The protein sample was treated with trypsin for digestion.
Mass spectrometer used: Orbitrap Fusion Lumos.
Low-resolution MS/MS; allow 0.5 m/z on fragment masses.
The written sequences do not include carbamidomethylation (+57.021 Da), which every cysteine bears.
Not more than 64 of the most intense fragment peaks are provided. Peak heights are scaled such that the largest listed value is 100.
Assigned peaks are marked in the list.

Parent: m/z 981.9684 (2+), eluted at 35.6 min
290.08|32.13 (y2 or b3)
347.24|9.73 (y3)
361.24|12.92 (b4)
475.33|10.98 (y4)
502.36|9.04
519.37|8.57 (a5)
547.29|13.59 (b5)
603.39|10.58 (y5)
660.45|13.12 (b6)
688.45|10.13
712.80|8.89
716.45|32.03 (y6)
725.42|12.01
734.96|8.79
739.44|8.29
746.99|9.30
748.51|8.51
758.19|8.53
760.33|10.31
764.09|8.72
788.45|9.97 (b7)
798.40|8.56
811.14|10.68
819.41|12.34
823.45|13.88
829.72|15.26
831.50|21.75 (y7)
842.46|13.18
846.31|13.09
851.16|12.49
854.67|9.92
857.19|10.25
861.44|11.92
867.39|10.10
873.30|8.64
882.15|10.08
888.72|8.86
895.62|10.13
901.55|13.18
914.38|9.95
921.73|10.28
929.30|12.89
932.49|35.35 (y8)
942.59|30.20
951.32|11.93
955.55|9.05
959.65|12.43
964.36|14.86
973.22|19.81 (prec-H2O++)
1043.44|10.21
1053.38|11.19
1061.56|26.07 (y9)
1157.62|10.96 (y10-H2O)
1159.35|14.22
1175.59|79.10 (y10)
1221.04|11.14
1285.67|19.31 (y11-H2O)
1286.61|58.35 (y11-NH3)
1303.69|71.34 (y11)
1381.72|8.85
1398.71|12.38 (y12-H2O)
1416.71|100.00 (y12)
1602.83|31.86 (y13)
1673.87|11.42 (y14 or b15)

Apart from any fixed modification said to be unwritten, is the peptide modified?
None to report.

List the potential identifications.
1. AFAAWLQNETDLQQGDR - 99%